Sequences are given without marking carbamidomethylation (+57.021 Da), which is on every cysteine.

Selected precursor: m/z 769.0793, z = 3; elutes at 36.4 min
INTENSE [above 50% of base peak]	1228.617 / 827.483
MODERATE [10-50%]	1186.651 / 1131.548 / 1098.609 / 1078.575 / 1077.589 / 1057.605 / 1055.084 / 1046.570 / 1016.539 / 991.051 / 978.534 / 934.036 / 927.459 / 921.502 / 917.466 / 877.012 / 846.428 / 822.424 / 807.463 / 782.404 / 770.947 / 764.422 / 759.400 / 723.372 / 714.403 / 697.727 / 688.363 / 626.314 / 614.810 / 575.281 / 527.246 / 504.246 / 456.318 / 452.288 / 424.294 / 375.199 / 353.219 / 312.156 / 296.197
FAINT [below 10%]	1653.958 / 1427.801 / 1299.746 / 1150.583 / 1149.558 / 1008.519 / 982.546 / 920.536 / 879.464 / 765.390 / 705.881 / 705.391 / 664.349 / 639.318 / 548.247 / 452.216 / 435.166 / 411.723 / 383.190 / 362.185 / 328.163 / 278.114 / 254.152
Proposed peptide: GVPVVPGSEGVVPDVASALAEAER
Estimated confidence: 0.90
PTMs: none
Molecular formula: C100H165N27O35
Calculated mass: 2304.1961 Da
Precursor error: +8.6 ppm
Explained intensity: 52%
Backbone bonds with an ion: 16 of 23
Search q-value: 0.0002
Neutral mass: 2304.216 Da
Explained peaks: y3 +AER = 375.20; y4 +E = 504.25; y5 +A = 575.28; y6 +L = 688.36; y7 +A = 759.40; y8 +S = 846.43; y9 +A = 917.47; y10 +V = 1016.54; y11 +D = 1131.55; y12 +P = 1228.62; y12^2 = 614.81; y13^2 +V = 664.35; y19^2 = 927.46; b3 +GVP = 254.15; b4 +V = 353.22; b5 +V = 452.29; b9 = 822.42; b10 +G = 879.46; b11 +V = 978.53; b12 +V = 1077.59; a5 = 424.29; int(VPV) = 296.20; int(VPD) = 312.16; int(PDVA) = 383.19; int(PGSEGV) = 527.25

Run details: The biological material was derived from Myxococcus xanthus DK 1622. Experimental condition: strain: DK1622 background; material: cells. Proteolysis was carried out with trypsin. The spectra come from Orbitrap Exploris 480, and fragmentation was by HCD.